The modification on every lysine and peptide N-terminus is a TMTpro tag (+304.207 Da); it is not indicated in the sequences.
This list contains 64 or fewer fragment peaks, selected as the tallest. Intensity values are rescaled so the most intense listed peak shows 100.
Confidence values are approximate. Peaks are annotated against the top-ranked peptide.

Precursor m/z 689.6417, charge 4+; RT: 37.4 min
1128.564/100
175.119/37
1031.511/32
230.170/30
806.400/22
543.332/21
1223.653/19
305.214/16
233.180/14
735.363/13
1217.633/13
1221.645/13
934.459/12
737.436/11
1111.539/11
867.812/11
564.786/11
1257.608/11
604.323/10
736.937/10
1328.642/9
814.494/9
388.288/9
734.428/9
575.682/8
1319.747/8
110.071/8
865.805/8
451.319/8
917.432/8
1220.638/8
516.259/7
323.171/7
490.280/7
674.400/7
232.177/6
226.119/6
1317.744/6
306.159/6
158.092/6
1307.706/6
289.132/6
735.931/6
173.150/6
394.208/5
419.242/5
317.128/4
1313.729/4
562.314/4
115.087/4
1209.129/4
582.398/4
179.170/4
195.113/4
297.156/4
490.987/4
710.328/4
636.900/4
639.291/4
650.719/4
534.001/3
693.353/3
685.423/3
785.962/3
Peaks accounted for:
- y1 +R, 175.119
- y2 +M, 306.159
- y3 +L, 419.242
- y4 +A, 490.280
- y5 +N, 604.323
- y6 +M, 735.363
- y7 +A, 806.400
- y8 +Q, 934.459
- y9 +P, 1031.511
- y9²⁺, 516.259
- y10 +P, 1128.564
- y10²⁺, 564.786
- y11 +E, 1257.608
- y12 +A, 1328.642
- b6²⁺, 814.494
- b6³⁺, 543.332
- b7³⁺ +P, 575.682
- b9³⁺ +PQ, 650.719
- b10³⁺ +A, 674.400
- y1-NH3, 158.092
- y2-NH3, 289.132
- y8-NH3, 917.432
- y10-NH3, 1111.539
- int PP, 195.113
- int PQ, 226.119
- int PQA, 297.156
- int AMN, 317.128
- int PPQ, 323.171
- int PPQA, 394.208
- int PPQAMN, 639.291
- tag ion, 305.214
Sequences that fit:
1. KEEKAEPPQAMNALMR (prob. 99%)
PTMs: only the fixed ones; Elemental formula: C101[13C]21H206N26[15N]6O34S2; Intensity explained: 62%; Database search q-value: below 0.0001; Measured neutral mass: 2754.538 Da

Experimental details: organism=Homo sapiens. Sample details: strain: LNCaP; material: nuclear lysate. The proteins were cleaved with trypsin. MS/MS on Orbitrap Exploris 480, fragmentation by HCD.